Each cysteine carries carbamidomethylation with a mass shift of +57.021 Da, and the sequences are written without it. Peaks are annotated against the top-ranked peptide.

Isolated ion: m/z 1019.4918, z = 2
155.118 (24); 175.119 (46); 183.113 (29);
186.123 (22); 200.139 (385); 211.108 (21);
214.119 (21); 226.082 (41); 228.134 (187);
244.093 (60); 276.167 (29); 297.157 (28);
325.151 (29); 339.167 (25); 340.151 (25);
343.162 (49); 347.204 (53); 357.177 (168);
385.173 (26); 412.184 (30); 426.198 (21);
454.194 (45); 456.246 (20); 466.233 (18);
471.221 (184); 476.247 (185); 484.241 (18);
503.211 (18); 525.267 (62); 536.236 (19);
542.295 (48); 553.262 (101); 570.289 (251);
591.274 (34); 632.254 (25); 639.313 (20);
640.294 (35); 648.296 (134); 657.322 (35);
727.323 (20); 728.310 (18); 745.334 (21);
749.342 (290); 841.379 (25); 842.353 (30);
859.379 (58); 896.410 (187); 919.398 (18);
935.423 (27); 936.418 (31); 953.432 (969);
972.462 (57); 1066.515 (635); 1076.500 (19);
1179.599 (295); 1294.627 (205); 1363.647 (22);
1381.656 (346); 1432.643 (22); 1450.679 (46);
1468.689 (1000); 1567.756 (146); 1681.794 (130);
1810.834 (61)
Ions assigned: 175.12 y1; 186.12 int. NV-CO; 200.14 a2; 211.11 b2-NH3; 214.12 int. NV; 226.08 int. EN-H2O; 228.13 b2; 244.09 int. EN; 276.17 y2; 325.15 int. ENV-H2O; 339.17 b3-H2O; 340.15 b3-NH3; 343.16 int. ENV; 347.20 y3; 357.18 b3; 454.19 b4-NH3; 456.25 int. IENV; 471.22 b4; 476.25 y4; 542.30 a5; 553.26 b5-NH3; 570.29 b5; 591.27 y5; 639.31 b6-H2O; 640.29 b6-NH3; 648.30 y6; 657.32 b6; 727.32 b7-NH3; 749.34 y7; 842.35 b8-NH3; 859.38 b8; 896.41 y8; 935.42 y9-H2O; 936.42 y9-H2O iso1; 953.43 y9; 972.46 b9; 1066.52 y10; 1179.60 y11; 1294.63 y12; 1363.65 y13-H2O; 1381.66 y13; 1450.68 y14-H2O; 1468.69 y14; 1567.76 y15; 1681.79 y16; 1810.83 y17
Candidates, best first:
1. NIENVSSDILGFTGDEATR (firm, 99%)
Mods: none; Molecular formula: C85H136N24O34; Calculated mass: 2036.9651 Da; Precursor mass error: +1.9 ppm; Bond coverage: 17 of 18; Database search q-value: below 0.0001; Protein match: Protein TRIGALACTOSYLDIACYLGLYCEROL 2 (KIW84_055277, A0A9D4WXR6); Location: 334-352; Measured neutral mass: 2036.969 Da; Order not shown by the fragments: N1-I2

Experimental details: The sample analysed here came from Lathyrus oleraceus. The study asks how lipids move from the chloroplast envelope to the thylakoid membrane, testing for direct membrane contacts. Pea chloroplast membranes were split into inner envelope and thylakoid fractions and then separated on continuous sucrose gradients. Serial gradient fractions were profiled by proteomics to find proteins enriched in an intermediate-density membrane population. The sample: material: chloroplast membrane fraction; extract: sucrose gradient membrane fraction, in-gel tryptic digest. The protease used was trypsin. Mass spectrometer used: Orbitrap Eclipse.